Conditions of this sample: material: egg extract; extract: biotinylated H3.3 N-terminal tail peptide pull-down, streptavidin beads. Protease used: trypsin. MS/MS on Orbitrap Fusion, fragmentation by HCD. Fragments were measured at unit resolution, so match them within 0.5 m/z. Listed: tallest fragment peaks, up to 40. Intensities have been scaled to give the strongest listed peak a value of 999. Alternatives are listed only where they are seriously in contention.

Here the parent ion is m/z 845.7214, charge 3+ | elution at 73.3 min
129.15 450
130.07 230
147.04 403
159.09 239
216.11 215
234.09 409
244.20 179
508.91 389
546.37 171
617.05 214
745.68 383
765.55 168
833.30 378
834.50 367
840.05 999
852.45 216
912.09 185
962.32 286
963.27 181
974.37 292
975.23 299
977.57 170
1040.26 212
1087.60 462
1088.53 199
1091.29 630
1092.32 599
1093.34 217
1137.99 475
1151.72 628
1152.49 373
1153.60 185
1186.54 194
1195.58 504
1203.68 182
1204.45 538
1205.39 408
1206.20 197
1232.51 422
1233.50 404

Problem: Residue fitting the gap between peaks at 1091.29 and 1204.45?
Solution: A difference of 113.16 is observed; it matches leucine or isoleucine (L/I), residue mass 113.08.

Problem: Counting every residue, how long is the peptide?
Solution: Length: 21 residues.

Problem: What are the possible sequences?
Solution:
1. SVDRMEDEELVSEFRTFCQSK: 99%

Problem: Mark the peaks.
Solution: y1 147.04, a2 159.09, y2-H2O 216.11, y2 234.09, y8(2+) 508.91, b9(2+) 546.37, y10(2+) 617.05, y18(3+) 745.68, b7 833.30, prec-H2O(3+) 840.05, b15(2+) 912.09, b8 962.32, b8 M+1 963.27, y16(2+) 974.37, b18(2+) 1087.60, b9 1091.29, b19(2+) 1151.72, b10 1204.45, b10 M+1 1205.39, y10 1232.51, y10 M+1 1233.50

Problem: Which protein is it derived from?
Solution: acetyl-CoA carboxylase (LOC108715603, A0A1L8HZX3), residues 1397 to 1417.

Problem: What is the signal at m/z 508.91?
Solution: That's y8(2+) at m/z 508.91, in other words the last 8 residues (FRTFCQSK), charge 2+.

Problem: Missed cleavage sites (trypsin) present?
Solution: Missed after R4 and R15; count 2.

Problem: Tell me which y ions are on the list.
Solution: y1, y2, y8, y10, y16 and y18.